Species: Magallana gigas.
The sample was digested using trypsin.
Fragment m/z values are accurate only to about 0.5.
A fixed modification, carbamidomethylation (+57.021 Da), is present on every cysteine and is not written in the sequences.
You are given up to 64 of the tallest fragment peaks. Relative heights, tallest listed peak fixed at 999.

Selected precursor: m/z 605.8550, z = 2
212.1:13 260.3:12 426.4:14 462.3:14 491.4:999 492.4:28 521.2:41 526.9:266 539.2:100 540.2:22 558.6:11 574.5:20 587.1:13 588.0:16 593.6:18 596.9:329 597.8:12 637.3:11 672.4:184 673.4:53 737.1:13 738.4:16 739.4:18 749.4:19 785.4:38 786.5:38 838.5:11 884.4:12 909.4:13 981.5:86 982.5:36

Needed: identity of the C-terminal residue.
Lysine (K)

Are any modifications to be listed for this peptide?
No modifications to list.

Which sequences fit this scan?
  GTAPVIPISDIK (99%)

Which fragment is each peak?
* 212.1 = b(3)-H2O
* 491.4 = y(9)^2
* 521.2 = b(6)-H2O
* 526.9 = y(10)^2
* 539.2 = b(6)
* 540.2 = b(6) 13C
* 596.9 = precursor-H2O^2
* 672.4 = y(6)
* 673.4 = y(6) 13C
* 749.4 = b(8)
* 785.4 = y(7)
* 981.5 = y(9)
* 982.5 = y(9) 13C

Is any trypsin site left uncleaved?
Zero.